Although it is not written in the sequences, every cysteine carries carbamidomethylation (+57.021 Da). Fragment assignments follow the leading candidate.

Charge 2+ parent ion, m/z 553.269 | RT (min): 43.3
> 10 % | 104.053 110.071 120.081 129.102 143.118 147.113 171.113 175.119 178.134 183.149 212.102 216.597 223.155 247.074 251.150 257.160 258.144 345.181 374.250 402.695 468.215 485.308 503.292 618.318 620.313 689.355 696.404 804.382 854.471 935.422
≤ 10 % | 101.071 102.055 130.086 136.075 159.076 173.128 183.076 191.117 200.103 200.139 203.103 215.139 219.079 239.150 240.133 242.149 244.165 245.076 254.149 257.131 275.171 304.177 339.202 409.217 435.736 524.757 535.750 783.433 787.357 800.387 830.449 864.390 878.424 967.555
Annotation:
175.119 y1
374.250 y3
503.292 y4
618.318 y5
689.355 y6
345.181 y6^2
804.382 y7
402.695 y7^2
935.422 y8
468.215 y8^2
524.757 y9^2
171.113 b2
787.357 y7-17
143.118 a2
200.139 internal AK
219.079 internal MD-28
245.076 internal DE
247.074 internal MD
102.055 imm E
104.053 imm M
Likeliest peptide: GLMDADEAKR [near certain, 99%]
Modified residues: none
Molecular formula: C44H76N14O17S
Share of listed intensity explained: 49%
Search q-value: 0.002

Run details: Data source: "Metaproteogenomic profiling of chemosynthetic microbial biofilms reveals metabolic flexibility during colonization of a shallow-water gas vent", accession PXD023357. Proteins extracted in Laemmli buffer with DTT, sonication, 95 °C, then urea; SDS-PAGE in-gel tryptic digest; label-free nanoLC-MS/MS on C18 with Q Exactive HF, data-dependent top-20 HCD; X!Tandem search against metagenomes. Conditions of this sample: organism: microbial mat metagenome (Epsilon- and Gammaproteobacteria); material: filamentous microbial biofilm; setting: shallow-water marine gas vent, about 3 m depth; extract: total protein, Laemmli buffer and urea, in-gel trypsin digest; method: label-free nanoLC-MS/MS, C18, Q Exactive HF, data-dependent acquisition. Digestion protease: trypsin.